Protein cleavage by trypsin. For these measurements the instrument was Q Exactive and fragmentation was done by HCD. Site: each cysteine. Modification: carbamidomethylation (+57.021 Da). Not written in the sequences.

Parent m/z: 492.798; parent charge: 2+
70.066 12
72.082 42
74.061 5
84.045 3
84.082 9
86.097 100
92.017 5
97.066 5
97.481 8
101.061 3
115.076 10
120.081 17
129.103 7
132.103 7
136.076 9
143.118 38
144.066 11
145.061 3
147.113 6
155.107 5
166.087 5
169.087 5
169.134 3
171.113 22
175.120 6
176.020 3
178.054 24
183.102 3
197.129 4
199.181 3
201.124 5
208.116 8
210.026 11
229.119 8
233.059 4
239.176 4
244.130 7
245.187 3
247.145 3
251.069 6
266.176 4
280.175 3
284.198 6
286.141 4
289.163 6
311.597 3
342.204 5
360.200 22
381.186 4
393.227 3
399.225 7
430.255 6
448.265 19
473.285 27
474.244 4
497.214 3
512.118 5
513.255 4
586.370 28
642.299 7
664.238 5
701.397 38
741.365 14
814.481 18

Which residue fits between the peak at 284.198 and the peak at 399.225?
The interval measures 115.027 and matches aspartate (D), residue mass 115.027.

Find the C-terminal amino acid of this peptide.
Arginine (R).

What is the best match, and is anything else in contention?
GLLDLLANR
Confidence: very strong, 99%
Next best: none found

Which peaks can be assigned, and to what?
86.097  immonium L/I
143.118  a2
701.397  y6
586.370  y5
473.285  y4
171.113  b2
360.200  y3
814.481  y7
229.119  int. LD
399.225  b4
175.120  y1
284.198  b3
289.163  y2
201.124  int. LD-CO
342.204  int. LLD

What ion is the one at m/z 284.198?
m/z 284.198 represents b3, namely the first 3 residues (GLL), charge 1+.

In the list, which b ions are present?
b2, b3 and b4.

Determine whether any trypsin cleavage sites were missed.
No missed sites.

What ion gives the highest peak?
m/z 86.097 corresponds to immonium L/I, i.e. the immonium ion of leucine or isoleucine.